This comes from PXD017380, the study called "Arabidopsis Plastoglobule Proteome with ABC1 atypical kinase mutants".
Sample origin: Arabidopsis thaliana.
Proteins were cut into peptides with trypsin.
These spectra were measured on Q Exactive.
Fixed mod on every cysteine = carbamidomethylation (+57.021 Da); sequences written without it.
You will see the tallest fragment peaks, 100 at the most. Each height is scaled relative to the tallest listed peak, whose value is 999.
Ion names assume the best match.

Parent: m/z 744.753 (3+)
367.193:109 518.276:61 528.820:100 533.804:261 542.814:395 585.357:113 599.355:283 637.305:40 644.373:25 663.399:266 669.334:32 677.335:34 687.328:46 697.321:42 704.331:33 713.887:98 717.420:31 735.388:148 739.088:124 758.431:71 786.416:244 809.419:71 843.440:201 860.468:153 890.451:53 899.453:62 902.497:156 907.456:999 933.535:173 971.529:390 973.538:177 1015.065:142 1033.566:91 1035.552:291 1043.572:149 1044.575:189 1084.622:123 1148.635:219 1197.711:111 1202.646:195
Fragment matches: 367.193 y3 +YGK; 697.321 y6 +NSE; 907.456 y8 +PL; 1035.552 y9 +K; 518.276 y9^2; 1148.635 y10 +L; 786.416 b8; 843.440 b9 +G; 971.529 b10 +K; 1084.622 b11 +L; 542.814 b11^2; 1197.711 b12 +L; 599.355 b12^2; 663.399 b13^2 +K; 933.535 b18^2; 1015.065 b19^2 +Y; 1043.572 b20^2 +G; 669.334 b7-18; 533.804 b11-18^2; 739.088 prec-17^3; 704.331 internal PLNSEY
Shortlist:
#1 SGPRSTTVGKLLKPLNSEYGK | confident, 99%
Modified residues: none
Theoretical neutral mass: 2231.2274 Da
Bond coverage: 10 of 20
Residues whose order the peaks leave open: S1-V8, P14-L15, N16-E18